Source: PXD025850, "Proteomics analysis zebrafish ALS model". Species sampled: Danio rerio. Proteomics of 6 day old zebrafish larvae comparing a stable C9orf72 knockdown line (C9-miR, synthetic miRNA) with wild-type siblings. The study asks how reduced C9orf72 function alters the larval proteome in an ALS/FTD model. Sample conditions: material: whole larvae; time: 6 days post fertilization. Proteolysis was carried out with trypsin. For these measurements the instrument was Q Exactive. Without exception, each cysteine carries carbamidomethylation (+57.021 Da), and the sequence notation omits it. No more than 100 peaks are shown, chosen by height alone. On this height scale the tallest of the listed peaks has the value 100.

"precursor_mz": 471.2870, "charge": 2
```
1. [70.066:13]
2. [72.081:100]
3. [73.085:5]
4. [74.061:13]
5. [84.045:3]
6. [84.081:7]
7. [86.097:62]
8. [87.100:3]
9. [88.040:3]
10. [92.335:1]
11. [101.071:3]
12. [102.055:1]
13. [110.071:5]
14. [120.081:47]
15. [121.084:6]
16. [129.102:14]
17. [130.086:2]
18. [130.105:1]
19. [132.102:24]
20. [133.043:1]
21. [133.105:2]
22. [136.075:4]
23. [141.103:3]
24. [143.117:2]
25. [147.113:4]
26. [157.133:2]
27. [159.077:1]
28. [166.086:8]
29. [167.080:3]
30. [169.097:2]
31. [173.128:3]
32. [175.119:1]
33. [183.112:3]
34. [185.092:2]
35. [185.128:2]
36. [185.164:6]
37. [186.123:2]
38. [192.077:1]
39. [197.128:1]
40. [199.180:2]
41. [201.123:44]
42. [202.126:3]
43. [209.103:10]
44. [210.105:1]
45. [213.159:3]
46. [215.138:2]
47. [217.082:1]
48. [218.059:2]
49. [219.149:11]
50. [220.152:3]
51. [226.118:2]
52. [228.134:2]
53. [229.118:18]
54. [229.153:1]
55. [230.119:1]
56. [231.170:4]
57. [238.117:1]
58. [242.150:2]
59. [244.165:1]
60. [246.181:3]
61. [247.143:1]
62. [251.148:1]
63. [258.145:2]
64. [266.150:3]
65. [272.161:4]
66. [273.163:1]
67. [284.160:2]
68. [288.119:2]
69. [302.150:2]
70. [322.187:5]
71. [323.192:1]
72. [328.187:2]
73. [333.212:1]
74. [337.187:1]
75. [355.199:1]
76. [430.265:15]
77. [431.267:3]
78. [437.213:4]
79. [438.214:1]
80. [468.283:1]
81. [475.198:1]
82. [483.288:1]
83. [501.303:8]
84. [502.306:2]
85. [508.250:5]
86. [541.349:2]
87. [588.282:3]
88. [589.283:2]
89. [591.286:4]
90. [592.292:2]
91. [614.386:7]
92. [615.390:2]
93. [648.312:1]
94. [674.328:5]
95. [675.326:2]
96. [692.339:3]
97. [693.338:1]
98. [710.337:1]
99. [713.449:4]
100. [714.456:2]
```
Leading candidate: DLVIAPSVK
Match confidence: high
Also possible: nothing close
Modifications: none; Calculated mass: 940.5593 Da; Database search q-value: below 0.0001; Protein: Titin isoform X1 (ttn.1, A0AC58GHJ4); Residues: 16468-16476
Annotation: 70.066 imm(P), 72.081 imm(V), 73.085 imm(V)+i, 84.081 imm(K-NH3), 86.097 imm(L/I), 87.100 imm(L/I)+i, 88.040 a1, 129.102 y1-H2O, 130.086 y1-NH3, 130.105 y1-H2O+i, 141.103 internal AP-CO, 147.113 y1, 157.133 internal IA-CO, 167.080 internal PS-H2O, 169.097 internal AP, 185.092 internal PS, 185.128 internal IA, 185.164 internal LV-CO, 201.123 a2, 202.126 a2+i, 213.159 internal LV, 229.118 b2, 229.153 y2-NH3, 230.119 b2+i, 242.150 y5-H2O^2, 246.181 y2, 266.150 internal PSV-H2O, 284.160 internal PSV, 328.187 b3, 333.212 y3, 355.199 internal APSV, 430.265 y4, 431.267 y4+i, 483.288 y5-H2O, 501.303 y5, 502.306 y5+i, 614.386 y6, 615.390 y6+i, 713.449 y7, 714.456 y7+i